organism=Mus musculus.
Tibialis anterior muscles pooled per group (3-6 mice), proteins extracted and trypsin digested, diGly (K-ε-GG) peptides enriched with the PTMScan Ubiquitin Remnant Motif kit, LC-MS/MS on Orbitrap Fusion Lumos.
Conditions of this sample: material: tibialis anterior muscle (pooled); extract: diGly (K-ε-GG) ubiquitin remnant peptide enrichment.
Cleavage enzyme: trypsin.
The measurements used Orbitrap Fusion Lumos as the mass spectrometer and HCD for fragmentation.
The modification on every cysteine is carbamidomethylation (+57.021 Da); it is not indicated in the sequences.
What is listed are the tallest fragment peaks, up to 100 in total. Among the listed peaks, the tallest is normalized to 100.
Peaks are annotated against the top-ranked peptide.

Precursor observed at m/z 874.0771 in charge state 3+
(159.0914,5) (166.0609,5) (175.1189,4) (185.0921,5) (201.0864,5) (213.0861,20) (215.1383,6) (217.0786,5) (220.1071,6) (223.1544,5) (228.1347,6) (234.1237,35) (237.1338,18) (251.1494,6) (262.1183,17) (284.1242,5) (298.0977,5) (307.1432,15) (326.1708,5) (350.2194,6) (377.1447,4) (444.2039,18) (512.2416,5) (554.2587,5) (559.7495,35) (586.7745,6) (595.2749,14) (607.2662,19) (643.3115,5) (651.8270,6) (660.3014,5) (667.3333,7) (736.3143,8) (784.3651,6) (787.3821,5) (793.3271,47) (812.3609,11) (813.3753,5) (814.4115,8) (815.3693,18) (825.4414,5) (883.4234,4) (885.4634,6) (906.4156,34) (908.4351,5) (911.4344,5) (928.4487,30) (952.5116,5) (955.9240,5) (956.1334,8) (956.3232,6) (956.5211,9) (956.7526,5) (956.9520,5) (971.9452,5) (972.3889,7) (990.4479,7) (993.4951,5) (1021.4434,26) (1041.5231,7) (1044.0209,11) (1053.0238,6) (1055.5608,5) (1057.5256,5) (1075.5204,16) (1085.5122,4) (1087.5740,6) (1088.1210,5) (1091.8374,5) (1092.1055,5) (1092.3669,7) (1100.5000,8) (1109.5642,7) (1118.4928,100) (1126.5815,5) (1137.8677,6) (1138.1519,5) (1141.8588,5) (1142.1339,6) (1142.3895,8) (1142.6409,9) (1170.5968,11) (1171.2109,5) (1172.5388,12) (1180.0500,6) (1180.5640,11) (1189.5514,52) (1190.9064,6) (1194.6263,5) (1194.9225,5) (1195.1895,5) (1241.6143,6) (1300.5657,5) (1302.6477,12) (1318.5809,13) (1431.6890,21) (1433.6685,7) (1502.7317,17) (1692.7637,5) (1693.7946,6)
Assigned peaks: 307.1432 y2 | 444.2039 y3 | 607.2662 y4 | 736.3143 y5 | 793.3271 y6 | 906.4156 y7 | 1021.4434 y8 | 1118.4928 y9 | 559.7495 y9++ | 1318.5809 y11 | 1692.7637 y14 | 971.9452 y16++ | 1180.0500 y20++ | 262.1183 b2 | 377.1447 b3 | 815.3693 b7 | 928.4487 b8 | 1075.5204 b9 | 1189.5514 b10 | 1302.6477 b11 | 651.8270 b11++ | 1431.6890 b12 | 1502.7317 b13 | 1300.5657 y11-H2O | 660.3014 b6-H2O | 911.4344 b8-NH3 | 1172.5388 b10-NH3 | 586.7745 b10-NH3++ | 643.3115 b11-NH3++ | 234.1237 a2 | 185.0921 int(PD-CO) | 201.0864 int(EA) | 213.0861 int(PD) | 223.1544 int(LH-CO) | 228.1347 int(NL) | 251.1494 int(LH) | 284.1242 int(APD) | 298.0977 int(HC) | 326.1708 int(PDI)
Interpretation: NFDTSLHIFNLEAPDIGEYHCK, probability 99%
Molecular formula: C117H170N30O37S
Calculated monoisotopic mass: 2619.2064 Da
Error: +1.2 ppm
Share of listed intensity explained: 63%
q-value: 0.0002
From protein: Titin (Ttn, A2ASS6)
Species: Mus musculus
Precursor neutral mass: 2619.209 Da